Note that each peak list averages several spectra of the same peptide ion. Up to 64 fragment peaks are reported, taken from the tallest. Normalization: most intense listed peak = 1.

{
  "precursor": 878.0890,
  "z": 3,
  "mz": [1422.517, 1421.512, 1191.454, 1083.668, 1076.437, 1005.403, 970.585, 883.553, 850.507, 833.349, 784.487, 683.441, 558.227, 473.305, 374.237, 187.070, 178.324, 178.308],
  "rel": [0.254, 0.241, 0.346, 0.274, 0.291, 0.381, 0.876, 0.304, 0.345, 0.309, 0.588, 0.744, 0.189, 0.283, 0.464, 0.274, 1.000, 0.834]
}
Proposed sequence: DAAYHFQGDADN[Deamidated]DQLSVTPLVGLGK (prob. 99%)
Molecular formula: C115H174N30O41; Theoretical neutral mass: 2631.2453 Da; Share of listed intensity explained: 73%; Bonds covered: 14 of 24; Species: Escherichia coli; Residues the ladder does not order: D1-A2, A3-H5, F6-Q7, G8-D9, N12-D13, P19-L20, G22-K25
Labelled peaks:
970.585,y10
683.441,y7
784.487,y8
374.237,y4
1005.403,b9
1191.454,b11
833.349,b7
883.553,y9
1076.437,b10
473.305,y5
187.070,b2
1083.668,y11
1422.517,b13+i
1421.512,b13
558.227,b5

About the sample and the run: Organism of origin: Escherichia coli. Fragmentation mode: HCD.